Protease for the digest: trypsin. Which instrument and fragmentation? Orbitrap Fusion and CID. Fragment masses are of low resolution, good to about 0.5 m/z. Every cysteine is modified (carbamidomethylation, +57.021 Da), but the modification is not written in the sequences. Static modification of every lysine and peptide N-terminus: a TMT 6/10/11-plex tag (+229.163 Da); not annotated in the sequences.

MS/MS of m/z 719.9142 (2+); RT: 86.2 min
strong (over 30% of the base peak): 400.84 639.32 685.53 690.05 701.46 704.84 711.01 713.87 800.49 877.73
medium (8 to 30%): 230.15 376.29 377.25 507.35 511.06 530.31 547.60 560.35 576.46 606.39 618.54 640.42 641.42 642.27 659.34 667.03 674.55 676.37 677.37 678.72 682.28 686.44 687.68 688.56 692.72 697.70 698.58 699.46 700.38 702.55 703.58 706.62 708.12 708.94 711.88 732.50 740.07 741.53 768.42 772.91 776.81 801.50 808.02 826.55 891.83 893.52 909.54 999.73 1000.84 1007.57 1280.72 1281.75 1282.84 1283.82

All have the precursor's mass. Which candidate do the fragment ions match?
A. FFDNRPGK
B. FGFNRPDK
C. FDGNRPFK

A
Totals of matched b and y ions: 8 for A, 2 for B and 3 for C.

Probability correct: 95%
What each peak is: 376.29 is y1; 377.25 is b1; 400.84 is y5++; 530.31 is y3; 639.32 is b3; 640.42 is b3 M+1; 686.44 is y4; 711.01 is prec-H2O++; 800.49 is y5; 801.50 is y5 M+1; 909.54 is b5